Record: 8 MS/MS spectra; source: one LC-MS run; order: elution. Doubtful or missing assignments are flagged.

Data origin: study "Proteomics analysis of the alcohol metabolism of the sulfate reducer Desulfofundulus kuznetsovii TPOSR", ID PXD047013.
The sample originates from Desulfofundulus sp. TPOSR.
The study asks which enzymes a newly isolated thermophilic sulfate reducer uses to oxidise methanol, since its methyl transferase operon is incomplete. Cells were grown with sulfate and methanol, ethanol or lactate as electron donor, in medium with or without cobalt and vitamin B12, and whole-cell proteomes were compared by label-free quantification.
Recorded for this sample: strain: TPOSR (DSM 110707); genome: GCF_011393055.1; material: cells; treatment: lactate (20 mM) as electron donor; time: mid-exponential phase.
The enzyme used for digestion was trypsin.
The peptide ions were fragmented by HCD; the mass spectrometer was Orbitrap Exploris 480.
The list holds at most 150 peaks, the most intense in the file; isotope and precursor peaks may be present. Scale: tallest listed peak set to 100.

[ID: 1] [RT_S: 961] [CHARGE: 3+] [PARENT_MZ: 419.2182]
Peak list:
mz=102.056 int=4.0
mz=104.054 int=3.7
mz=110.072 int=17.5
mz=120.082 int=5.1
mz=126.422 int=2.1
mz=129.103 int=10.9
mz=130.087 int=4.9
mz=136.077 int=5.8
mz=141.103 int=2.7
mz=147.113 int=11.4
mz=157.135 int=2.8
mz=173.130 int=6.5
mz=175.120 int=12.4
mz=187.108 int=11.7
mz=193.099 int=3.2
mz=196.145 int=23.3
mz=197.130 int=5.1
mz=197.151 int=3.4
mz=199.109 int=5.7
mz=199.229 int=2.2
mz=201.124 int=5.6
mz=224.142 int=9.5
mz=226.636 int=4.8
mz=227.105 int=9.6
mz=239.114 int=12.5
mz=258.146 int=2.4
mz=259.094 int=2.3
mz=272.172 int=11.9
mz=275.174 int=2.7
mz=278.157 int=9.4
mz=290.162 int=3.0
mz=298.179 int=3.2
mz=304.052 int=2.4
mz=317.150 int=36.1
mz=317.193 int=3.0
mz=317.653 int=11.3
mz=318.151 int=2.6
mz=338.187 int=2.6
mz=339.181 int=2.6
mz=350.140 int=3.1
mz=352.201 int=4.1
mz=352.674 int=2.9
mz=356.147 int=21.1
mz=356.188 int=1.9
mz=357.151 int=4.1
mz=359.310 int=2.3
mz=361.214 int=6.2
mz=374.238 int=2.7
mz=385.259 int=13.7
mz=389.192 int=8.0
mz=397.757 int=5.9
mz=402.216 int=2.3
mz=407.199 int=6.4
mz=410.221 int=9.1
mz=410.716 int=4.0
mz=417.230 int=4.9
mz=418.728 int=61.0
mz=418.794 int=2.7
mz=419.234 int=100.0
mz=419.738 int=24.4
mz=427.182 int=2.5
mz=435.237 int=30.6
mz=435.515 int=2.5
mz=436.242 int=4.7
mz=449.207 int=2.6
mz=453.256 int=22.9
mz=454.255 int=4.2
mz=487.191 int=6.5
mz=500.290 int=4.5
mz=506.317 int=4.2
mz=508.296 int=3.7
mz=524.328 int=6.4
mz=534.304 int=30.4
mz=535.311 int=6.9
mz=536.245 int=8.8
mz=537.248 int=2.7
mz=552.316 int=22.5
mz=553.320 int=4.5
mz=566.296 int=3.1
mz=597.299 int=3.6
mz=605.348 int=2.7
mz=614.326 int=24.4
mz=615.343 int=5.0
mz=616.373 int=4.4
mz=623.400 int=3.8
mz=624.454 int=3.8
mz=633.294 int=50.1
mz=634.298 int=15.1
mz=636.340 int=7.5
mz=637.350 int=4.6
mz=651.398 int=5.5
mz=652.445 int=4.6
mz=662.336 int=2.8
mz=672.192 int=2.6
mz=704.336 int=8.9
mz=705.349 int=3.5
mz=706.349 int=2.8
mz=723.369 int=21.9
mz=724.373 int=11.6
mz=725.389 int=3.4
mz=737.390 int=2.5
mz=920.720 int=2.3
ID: HTLTVAPEEMK [almost certain, 99%]
Share of listed intensity explained: 42%
Interpreted peaks:
Imm-E	102.056
Imm-M	104.054
Imm-H	110.072
y1-H2O	129.103
y1-NH3	130.087
y1	147.113
b2	239.114
y2	278.157
y5++	317.150
y5++ isotope	317.653
y5++ 2nd isotope	318.151
b3	352.201
y6++	352.674
int(PEE)	356.147
int(PEE) isotope	357.151
y3-H2O	389.192
y3	407.199
int(APEE)	427.182
b4-H2O	435.237
b4-H2O isotope	436.242
b4	453.256
b4 isotope	454.255
int(PEEM)	487.191
b5-H2O	534.304
b5-H2O isotope	535.311
y4	536.245
y4 isotope	537.248
b5	552.316
b5 isotope	553.320
b6-H2O	605.348
y5	633.294
y5 isotope	634.298
y6	704.336

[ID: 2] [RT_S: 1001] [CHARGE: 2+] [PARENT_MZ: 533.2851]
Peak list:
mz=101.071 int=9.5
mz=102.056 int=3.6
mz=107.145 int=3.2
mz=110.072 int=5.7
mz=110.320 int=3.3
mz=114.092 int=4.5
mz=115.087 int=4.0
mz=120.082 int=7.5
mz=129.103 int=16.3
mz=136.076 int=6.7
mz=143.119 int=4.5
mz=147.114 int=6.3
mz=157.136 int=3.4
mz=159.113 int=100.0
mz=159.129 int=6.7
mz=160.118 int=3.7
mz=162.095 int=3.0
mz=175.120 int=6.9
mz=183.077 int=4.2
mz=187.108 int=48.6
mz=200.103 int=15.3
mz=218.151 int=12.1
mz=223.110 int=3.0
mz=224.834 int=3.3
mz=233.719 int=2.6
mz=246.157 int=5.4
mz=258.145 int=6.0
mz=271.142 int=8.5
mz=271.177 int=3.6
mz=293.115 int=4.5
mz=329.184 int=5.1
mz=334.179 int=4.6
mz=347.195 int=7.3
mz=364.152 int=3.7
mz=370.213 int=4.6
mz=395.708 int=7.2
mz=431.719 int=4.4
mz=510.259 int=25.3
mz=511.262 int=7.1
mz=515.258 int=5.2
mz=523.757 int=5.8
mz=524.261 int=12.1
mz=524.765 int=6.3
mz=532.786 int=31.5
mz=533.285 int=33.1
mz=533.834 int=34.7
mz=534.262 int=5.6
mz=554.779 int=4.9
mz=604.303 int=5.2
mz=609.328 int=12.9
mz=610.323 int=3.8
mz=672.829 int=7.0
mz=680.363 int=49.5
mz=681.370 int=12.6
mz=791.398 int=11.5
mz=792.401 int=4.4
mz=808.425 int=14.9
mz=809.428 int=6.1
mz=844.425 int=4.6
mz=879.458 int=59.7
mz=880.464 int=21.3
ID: SVAQAVYEAK [almost certain, 99%]
Share of listed intensity explained: 73%
Interpreted peaks:
Imm-Q	101.071
Imm-E	102.056
y1-H2O	129.103
Imm-Y	136.076
y1	147.114
a2	159.113
a2 isotope	160.118
b2	187.108
int(AQ)	200.103
y2	218.151
b3	258.145
int(AQA)	271.142
int(YE)	293.115
y3-H2O	329.184
int(AVY)	334.179
y3	347.195
int(YEA)	364.152
int(VAQA)	370.213
y7-H2O++	395.708
y8-NH3++	431.719
y4	510.259
y4 isotope	511.262
prec++	533.285
y5	609.328
y6	680.363
y6 isotope	681.370
y7-NH3	791.398
y7-NH3 isotope	792.401
y7	808.425
y7 isotope	809.428
y8	879.458
y8 isotope	880.464

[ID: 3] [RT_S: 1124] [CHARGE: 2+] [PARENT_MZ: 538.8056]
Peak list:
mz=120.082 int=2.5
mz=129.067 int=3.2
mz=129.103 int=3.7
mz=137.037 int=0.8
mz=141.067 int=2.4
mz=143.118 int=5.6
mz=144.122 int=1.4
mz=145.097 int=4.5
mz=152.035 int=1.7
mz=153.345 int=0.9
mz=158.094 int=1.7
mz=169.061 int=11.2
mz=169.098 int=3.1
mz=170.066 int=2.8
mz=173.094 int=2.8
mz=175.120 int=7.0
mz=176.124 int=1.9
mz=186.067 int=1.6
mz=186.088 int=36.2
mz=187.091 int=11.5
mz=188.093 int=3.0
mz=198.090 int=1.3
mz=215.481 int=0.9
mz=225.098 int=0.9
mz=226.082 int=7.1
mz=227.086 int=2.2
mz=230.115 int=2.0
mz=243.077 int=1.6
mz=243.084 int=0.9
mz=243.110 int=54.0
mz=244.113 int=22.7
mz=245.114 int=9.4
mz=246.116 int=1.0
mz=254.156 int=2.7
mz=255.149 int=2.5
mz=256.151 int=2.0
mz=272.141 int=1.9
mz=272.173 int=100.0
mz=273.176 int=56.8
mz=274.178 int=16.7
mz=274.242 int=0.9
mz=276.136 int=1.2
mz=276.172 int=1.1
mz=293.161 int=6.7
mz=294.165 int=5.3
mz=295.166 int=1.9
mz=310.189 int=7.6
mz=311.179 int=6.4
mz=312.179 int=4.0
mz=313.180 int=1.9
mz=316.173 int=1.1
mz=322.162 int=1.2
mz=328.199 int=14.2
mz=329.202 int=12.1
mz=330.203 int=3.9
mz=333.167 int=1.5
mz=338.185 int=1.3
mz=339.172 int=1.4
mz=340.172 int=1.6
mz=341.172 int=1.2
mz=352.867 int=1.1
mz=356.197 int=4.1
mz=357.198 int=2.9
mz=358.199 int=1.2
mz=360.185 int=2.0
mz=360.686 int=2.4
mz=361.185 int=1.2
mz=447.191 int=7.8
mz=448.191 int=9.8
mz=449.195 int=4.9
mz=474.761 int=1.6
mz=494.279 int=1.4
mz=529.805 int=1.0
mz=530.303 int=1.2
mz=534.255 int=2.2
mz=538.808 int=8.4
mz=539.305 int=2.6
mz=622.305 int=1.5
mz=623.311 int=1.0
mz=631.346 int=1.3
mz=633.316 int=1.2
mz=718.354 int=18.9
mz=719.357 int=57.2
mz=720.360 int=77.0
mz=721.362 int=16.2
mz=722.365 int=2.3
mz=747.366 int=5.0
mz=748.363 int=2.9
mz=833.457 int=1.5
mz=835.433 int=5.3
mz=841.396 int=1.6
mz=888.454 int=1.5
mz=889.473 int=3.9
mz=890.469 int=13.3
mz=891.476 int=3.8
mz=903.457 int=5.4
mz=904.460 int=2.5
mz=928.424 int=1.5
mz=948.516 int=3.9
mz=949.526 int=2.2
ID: KLGFHFATR [highly likely, 90%]
Share of listed intensity explained: 6%
Interpreted peaks:
Imm-F	120.082
y1-NH3	158.094
y1	175.120
y1 isotope	176.124
y2	276.172
y5++	316.173
y8++	474.761
y4	494.279
prec-H2O++	529.805
prec-NH3++	530.303
prec++	538.808
prec++ isotope	539.305
y5	631.346
y7	835.433
y8	948.516
y8 isotope	949.526

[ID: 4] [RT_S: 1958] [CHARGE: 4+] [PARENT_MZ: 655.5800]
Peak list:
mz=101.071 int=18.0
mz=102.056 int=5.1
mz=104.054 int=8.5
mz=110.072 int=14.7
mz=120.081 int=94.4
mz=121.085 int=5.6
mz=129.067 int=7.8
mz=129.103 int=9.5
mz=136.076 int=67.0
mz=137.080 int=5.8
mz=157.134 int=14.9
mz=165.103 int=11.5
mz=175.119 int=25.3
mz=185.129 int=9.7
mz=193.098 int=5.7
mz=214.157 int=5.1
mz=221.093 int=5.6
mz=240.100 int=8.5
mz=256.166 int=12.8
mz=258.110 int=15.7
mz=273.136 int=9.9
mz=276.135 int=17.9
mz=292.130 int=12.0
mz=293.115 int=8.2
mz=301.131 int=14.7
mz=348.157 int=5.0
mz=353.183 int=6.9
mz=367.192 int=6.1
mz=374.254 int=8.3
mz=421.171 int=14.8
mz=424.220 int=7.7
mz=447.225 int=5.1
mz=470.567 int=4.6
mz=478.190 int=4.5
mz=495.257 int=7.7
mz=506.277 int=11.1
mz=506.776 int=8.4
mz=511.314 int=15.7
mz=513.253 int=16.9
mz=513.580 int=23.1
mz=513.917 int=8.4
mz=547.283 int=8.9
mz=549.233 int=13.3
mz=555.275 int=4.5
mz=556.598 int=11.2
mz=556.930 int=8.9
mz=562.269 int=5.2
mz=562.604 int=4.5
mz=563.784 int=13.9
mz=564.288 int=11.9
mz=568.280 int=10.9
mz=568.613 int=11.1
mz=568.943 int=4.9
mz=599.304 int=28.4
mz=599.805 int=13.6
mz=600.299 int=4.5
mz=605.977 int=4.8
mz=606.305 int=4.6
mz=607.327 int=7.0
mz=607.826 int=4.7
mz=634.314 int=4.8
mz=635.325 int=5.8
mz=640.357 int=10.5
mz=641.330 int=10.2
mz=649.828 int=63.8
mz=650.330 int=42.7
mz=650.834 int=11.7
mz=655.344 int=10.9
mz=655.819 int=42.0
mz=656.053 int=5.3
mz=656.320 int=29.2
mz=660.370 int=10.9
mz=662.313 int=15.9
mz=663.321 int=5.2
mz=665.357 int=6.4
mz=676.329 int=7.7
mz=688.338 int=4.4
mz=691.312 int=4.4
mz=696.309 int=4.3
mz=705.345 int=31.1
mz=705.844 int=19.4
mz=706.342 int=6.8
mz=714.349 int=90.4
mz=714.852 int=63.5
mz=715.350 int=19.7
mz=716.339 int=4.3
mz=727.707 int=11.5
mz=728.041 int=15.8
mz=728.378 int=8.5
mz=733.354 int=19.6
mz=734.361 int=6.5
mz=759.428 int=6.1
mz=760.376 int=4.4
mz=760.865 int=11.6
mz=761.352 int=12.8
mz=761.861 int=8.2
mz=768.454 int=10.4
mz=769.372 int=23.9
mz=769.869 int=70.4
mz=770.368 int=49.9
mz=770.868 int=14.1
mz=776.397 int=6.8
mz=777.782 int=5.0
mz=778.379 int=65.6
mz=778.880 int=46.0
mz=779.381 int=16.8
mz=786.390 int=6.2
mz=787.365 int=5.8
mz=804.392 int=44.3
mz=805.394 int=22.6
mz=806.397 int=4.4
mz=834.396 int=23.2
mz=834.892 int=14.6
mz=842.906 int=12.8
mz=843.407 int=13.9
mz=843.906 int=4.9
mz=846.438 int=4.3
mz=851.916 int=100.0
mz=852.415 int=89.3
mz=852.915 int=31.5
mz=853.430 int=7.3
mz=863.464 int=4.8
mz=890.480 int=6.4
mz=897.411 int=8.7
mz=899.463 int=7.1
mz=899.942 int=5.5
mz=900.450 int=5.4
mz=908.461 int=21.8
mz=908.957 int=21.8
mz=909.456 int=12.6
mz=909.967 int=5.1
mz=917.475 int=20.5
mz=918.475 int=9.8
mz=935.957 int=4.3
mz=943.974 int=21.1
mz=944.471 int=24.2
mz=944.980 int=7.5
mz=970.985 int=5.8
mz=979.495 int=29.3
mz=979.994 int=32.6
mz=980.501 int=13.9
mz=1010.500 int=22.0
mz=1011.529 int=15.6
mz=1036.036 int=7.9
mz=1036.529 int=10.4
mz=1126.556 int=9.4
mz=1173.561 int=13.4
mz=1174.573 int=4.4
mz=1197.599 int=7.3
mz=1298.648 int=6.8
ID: AGYEQIAAIFQETADNEKEHAKR [almost certain, 99%]
Share of listed intensity explained: 77%
Interpreted peaks:
a2	101.071
Imm-E	102.056
Imm-H	110.072
Imm-F	120.081
Imm-F isotope	121.085
b2	129.067
Imm-Y	136.076
Imm-Y isotope	137.080
int(IA-CO)	157.134
y1	175.119
int(IA)	185.129
int(GY-CO)	193.098
int(GY)	221.093
int(EQ-H2O)	240.100
int(IAA)	256.166
int(EQ)	258.110
int(FQ)	276.135
b3	292.130
int(YE)	293.115
y3	374.254
b4	421.171
y8++	506.277
y8++ isotope	506.776
y4	511.314
b5	549.233
y9-NH3++	555.275
y9++	563.784
y9++ isotope	564.288
y14+++	568.280
y14+++ isotope	568.613
y14+++ 2nd isotope	568.943
y10++	599.304
y10++ isotope	599.805
y15+++	605.977
y5	640.357
y11++	649.828
y11++ isotope	650.330
y11++ 2nd isotope	650.834
b6	662.313
b6 isotope	663.321
y12-H2O++	705.345
y12-H2O++ isotope	705.844
y12-H2O++ 2nd isotope	706.342
y12++	714.349
y12++ isotope	714.852
y12++ 2nd isotope	715.350
b7	733.354
b7 isotope	734.361
y6	768.454
y13-H2O++	769.372
y13-NH3++	769.869
y13-NH3++ isotope	770.368
y13-NH3++ 2nd isotope	770.868
a8	776.397
y13++	778.379
y13++ isotope	778.880
y13++ 2nd isotope	779.381
b8-H2O	786.390
b8-NH3	787.365
b8	804.392
b8 isotope	805.394
b8 2nd isotope	806.397
y14-H2O++	842.906
y14-H2O++ isotope	843.407
y14-H2O++ 2nd isotope	843.906
y14++	851.916
y14++ isotope	852.415
y14++ 2nd isotope	852.915
b9-H2O	899.463
y15-NH3++	899.942
y15-NH3++ isotope	900.450
y15++	908.461
y15++ isotope	908.957
y15++ 2nd isotope	909.456
b9	917.475
b9 isotope	918.475
y16++	943.974
y16++ isotope	944.471
y16++ 2nd isotope	944.980
y17-NH3++	970.985
y17++	979.495
y17++ isotope	979.994
y17++ 2nd isotope	980.501
y8	1011.529
y18++	1036.036
y18++ isotope	1036.529
y9	1126.556
y10	1197.599
y11	1298.648

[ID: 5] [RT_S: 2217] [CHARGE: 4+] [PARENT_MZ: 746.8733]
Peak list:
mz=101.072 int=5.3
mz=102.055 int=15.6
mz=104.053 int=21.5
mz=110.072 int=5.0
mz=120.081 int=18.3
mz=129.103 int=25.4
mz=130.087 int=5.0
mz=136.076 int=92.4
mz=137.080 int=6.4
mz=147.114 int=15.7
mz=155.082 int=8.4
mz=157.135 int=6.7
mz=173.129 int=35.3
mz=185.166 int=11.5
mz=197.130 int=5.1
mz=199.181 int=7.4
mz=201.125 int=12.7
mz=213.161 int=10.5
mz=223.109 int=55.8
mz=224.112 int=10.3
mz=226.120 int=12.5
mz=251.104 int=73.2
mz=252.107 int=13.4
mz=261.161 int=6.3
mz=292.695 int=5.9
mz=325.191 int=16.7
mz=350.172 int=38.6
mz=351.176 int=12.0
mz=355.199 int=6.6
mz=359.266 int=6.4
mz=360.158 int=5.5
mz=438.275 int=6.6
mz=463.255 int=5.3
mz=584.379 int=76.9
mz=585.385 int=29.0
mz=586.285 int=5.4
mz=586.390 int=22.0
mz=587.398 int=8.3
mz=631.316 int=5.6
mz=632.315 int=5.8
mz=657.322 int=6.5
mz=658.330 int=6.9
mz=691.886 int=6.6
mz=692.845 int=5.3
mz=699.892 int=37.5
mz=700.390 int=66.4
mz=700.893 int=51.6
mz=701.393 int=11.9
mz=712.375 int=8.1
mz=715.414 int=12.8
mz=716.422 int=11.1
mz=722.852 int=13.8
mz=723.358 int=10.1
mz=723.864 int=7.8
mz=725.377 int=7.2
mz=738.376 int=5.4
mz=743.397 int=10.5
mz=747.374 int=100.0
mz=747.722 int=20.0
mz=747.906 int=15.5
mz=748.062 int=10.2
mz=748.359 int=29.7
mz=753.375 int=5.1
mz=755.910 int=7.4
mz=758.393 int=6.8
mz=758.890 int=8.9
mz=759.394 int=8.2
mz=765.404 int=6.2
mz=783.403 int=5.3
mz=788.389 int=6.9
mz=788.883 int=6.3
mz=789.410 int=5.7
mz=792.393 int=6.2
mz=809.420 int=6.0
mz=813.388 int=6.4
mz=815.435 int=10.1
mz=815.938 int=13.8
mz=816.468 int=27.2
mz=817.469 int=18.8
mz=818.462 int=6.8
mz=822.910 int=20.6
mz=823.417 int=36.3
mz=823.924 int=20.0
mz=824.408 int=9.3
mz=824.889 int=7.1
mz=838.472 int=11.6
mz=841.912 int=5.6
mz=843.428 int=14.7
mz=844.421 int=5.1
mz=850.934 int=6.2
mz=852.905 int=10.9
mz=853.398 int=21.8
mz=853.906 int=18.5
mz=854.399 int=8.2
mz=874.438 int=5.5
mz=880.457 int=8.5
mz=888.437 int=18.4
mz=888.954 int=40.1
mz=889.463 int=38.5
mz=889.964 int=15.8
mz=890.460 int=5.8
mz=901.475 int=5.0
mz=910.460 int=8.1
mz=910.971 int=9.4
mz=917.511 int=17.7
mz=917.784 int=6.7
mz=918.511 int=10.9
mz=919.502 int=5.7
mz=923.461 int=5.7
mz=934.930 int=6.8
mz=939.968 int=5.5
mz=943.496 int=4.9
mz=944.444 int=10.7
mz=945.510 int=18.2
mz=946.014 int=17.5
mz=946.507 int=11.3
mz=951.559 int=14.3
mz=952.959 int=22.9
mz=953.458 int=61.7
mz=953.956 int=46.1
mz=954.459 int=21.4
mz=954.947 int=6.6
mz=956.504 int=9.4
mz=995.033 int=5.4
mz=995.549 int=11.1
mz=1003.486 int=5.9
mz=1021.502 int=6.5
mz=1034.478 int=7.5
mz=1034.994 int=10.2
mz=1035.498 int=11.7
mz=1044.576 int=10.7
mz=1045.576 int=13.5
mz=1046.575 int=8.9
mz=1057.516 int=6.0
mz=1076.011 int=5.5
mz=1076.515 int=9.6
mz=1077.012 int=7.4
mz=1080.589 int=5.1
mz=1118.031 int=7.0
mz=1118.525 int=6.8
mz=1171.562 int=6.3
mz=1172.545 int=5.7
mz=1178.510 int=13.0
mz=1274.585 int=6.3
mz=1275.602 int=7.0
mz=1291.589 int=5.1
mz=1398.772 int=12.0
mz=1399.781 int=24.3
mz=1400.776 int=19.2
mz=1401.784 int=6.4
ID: SLGPFEPHRLHLDEM[Oxidation]EYTTMPQVLK [more likely than not, 70%]; or SLGPFEPHRLH[Oxidation]LDEMEYTTMPQVLK [less likely, 10%]; or SLGPFEPH[Oxidation]RLHLDEMEYTTMPQVLK [less likely, 10%]; or SLGPFEP[Oxidation]HRLHLDEMEYTTMPQVLK [less likely, 5%]
Interpreted peaks, taking the likeliest candidate:
Imm-Q	101.072
Imm-E	102.055
Imm-M	104.053
Imm-H	110.072
Imm-F	120.081
y1-H2O	129.103
y1-NH3	130.087
Imm-Y	136.076
Imm-Y isotope	137.080
y1	147.114
a2	173.129
b2	201.125
y5++	292.695
int(PQV)	325.191
b4	355.199
y3	359.266
int(PQVL)	438.275
y5	584.379
y5 isotope	585.385
y5 2nd isotope	586.390
y5 3rd isotope	587.398
b6	631.316
y6	715.414
y6 isotope	716.422
y7	816.468
y7 isotope	817.469
b15++	888.437
y8	917.511
y8 isotope	918.511
b16-NH3++	944.444
b16++	952.959
b9	1021.502
b17++	1034.478
b18-H2O++	1076.011
b18-NH3++	1076.515
b18-NH3++ isotope	1077.012
y9	1080.589

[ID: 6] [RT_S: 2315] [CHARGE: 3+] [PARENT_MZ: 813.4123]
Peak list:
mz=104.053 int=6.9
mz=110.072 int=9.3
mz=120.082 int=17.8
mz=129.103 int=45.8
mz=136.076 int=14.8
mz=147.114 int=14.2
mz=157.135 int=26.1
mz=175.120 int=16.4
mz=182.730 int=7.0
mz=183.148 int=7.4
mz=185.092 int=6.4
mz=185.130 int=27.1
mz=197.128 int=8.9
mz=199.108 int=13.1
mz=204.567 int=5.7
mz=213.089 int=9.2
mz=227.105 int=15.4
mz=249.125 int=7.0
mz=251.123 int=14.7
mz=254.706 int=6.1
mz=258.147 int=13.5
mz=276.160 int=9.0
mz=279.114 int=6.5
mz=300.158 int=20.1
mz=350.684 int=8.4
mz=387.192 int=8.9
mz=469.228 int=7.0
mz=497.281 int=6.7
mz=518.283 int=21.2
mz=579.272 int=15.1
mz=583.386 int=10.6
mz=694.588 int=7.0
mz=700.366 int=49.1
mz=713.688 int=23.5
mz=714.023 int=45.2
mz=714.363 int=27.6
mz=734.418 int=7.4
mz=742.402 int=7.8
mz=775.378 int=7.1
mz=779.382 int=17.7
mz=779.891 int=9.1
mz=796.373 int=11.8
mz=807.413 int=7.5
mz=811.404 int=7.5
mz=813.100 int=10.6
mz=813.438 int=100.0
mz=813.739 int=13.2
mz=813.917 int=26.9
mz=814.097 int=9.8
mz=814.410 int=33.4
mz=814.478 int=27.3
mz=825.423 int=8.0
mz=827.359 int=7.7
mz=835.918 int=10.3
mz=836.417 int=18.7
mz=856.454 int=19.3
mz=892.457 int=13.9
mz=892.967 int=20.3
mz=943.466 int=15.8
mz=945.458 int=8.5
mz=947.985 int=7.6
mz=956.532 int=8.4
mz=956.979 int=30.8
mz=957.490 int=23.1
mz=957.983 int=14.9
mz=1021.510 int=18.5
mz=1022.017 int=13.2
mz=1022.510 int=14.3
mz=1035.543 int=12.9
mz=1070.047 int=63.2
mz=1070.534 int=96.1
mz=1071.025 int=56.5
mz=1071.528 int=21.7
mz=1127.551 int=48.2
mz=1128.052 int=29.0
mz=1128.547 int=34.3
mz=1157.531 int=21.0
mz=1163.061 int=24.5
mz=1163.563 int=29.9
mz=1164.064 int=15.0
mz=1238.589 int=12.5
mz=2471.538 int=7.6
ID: IADPEELIISREEFYDIEEK [highly likely, 90%]
Share of listed intensity explained: 46%
Interpreted peaks:
Imm-F	120.082
y1-H2O	129.103
Imm-Y	136.076
y1	147.114
a2	157.135
b2	185.130
y2-H2O	258.147
y2	276.160
b3	300.158
y3-H2O	387.192
y4	518.283
y17+++	713.688
y17+++ isotope	714.023
y17+++ 2nd isotope	714.363
y12++	779.382
y6	796.373
prec-H2O+++	807.413
y13++	835.918
y13++ isotope	836.417
y14++	892.457
y15-H2O++	947.985
y15++	956.979
y16++	1021.510
y16++ isotope	1022.017
y16++ 2nd isotope	1022.510
y17++	1070.047
y18++	1127.551
y18++ isotope	1128.052
y18++ 2nd isotope	1128.547
y19++	1163.061
y19++ isotope	1163.563
y19++ 2nd isotope	1164.064

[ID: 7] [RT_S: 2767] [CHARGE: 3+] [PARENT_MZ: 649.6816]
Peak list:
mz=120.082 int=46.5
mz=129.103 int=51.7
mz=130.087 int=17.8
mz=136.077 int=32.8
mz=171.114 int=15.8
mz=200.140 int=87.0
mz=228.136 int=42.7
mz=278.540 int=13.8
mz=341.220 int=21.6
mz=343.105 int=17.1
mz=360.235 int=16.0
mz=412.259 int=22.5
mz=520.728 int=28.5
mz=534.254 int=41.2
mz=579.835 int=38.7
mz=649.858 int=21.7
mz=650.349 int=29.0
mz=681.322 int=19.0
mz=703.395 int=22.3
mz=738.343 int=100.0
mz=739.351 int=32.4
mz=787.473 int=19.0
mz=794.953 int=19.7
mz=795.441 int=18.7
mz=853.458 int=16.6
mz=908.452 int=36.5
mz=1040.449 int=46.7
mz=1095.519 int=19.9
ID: NIIALGTGIADGLGFGDNTK [highly likely, 90%]
Share of listed intensity explained: 60%
Interpreted peaks:
Imm-F	120.082
y1-H2O	129.103
y1-NH3	130.087
int(LG)	171.114
a2	200.140
b2	228.136
b3	341.220
b4	412.259
y5	534.254
y6	681.322
y7	738.343
y7 isotope	739.351
y9	908.452

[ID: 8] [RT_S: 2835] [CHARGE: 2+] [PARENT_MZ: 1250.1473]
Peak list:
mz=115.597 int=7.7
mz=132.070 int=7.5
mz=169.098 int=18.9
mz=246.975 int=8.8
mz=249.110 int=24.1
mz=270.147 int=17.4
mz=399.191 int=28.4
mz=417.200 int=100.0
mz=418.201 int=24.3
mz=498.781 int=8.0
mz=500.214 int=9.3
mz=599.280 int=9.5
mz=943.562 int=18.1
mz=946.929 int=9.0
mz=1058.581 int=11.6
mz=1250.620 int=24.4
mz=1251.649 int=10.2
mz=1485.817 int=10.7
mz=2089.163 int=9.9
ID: DKVIQFLVDQANIVAQDGQPATE [about even, 60%]
Interpreted peaks:
int(PA)	169.098
y2	249.110
int(PAT)	270.147
y4-H2O	399.191
y4	417.200
y4 isotope	418.201
b8	943.562
b9	1058.581